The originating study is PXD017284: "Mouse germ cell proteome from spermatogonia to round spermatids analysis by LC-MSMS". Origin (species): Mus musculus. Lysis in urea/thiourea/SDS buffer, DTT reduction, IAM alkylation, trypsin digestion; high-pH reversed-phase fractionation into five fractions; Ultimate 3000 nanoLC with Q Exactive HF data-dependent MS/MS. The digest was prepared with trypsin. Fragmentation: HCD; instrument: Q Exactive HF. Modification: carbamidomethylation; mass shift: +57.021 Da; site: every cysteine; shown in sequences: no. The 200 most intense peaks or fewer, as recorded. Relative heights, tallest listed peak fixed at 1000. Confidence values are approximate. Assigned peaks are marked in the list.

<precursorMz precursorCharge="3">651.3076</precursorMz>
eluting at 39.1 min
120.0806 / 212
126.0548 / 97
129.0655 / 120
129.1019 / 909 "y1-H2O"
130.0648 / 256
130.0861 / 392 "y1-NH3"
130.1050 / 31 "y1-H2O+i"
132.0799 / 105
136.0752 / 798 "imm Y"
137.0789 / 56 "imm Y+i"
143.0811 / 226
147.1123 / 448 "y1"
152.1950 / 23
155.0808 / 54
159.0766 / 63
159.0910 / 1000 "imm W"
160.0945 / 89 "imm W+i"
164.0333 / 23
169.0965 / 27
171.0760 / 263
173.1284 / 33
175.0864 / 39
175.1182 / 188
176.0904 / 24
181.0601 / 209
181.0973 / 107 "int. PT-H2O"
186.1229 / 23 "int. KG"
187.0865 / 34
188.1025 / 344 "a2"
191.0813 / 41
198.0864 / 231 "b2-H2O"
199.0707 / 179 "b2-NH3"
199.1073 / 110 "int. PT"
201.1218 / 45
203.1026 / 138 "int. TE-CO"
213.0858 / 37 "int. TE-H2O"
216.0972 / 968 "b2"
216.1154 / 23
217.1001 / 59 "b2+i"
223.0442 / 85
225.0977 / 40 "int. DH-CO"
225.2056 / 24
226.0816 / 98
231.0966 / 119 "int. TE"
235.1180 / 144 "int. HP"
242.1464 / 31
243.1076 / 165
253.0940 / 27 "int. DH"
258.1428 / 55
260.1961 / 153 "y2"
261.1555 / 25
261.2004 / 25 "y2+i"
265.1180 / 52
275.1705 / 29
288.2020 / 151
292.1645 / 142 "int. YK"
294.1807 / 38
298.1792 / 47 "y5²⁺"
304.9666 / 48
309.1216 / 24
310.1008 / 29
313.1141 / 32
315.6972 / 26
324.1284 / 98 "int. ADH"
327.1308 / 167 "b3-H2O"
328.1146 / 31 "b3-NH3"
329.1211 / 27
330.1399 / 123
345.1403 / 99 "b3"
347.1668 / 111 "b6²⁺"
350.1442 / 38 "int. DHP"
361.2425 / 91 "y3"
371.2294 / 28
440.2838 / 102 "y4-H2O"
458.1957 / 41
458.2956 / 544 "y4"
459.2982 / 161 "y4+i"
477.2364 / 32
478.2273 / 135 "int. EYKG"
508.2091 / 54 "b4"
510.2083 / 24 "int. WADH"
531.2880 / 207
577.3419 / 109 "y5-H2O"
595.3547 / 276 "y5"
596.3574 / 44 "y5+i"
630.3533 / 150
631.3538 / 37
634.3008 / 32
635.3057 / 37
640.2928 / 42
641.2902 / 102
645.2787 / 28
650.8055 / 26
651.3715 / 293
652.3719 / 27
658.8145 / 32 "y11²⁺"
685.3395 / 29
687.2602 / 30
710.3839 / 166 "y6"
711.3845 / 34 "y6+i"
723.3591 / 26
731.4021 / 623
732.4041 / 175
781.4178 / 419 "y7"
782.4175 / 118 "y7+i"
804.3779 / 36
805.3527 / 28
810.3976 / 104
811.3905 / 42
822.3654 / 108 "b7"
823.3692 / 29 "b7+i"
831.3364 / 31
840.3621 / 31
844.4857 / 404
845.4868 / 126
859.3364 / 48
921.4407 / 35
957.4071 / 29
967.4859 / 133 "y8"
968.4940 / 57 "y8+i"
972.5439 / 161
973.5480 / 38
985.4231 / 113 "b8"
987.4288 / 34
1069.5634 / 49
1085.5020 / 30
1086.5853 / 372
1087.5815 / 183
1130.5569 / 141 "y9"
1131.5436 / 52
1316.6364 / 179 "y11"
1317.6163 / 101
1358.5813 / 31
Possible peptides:
- NTEYKGEYWADHPTIK | 0.99
Modifications: none; Chemical formula: C89H126N22O28; Precursor error: -5.2 ppm; Backbone bonds with an ion: 14 of 15; Source protein: Probable E3 ubiquitin-protein ligase HERC4 (Herc4, Q6PAV2); Protein's organism: Mus musculus; Measured neutral mass: 1950.901 Da; Stretches of unproven order: N1-T2
Looks chimeric with: SQNQLTVNELR (2+, m/z 651.34): y1 175.1182, y2 288.2020, b3 330.1399, b4 458.1957, y4 531.2880, y5 630.3533, y6 731.4021, y7 844.4857, y8 972.5439, y9 1086.5853